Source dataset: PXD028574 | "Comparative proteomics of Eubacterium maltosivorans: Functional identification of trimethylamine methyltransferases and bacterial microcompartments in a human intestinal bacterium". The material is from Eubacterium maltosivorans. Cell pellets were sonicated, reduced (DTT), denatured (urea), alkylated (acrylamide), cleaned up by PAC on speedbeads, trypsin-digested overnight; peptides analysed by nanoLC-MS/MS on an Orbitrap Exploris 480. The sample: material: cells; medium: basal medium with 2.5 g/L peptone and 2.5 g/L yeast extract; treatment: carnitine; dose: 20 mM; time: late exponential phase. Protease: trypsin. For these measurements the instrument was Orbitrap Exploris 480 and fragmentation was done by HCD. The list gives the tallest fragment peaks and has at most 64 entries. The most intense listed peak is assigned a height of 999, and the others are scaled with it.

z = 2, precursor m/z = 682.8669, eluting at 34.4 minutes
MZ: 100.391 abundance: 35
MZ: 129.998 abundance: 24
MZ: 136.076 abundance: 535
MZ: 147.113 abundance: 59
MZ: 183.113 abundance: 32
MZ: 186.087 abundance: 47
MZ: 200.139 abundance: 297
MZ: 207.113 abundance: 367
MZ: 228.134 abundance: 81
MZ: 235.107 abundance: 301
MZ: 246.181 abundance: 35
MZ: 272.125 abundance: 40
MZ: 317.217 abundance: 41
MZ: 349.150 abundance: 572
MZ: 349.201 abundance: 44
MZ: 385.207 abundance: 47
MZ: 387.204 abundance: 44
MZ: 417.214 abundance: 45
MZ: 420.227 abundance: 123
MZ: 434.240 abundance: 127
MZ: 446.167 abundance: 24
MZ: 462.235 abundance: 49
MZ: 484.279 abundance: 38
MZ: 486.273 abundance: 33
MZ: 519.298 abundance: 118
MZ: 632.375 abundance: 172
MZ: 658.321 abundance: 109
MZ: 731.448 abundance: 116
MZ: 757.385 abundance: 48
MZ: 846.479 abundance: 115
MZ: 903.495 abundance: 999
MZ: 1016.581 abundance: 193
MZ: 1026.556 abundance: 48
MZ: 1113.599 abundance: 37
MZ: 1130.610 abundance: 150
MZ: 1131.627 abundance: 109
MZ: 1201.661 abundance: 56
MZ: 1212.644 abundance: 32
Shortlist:
1. YANIGDVIVCAVK (prob. 0.99)
Molecular formula: C61H101N15O18S; Theoretical neutral mass: 1363.7170 Da; Mass error: +1.7 ppm; Backbone bonds with an ion: 12 of 12; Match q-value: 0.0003; Order not shown by the fragments: none
Matched peaks: y1 +K 147.113, y2 +V 246.181, y3 +A 317.217, y4 +C 420.227, y5 +V 519.298, y6 +I 632.375, y7 +V 731.448, y8 +D 846.479, y9 +G 903.495, y10 +I 1016.581, y12 +AN 1201.661, b2 +YA 235.107, b3 +N 349.150, b4 +I 462.235, y11-NH3 1113.599, a2 207.113, a4 434.240, internal AN 186.087, internal NI-CO 200.139, internal NI 228.134, internal GDV 272.125, internal IGDV 385.207, internal IVCA 387.204, immonium Y 136.076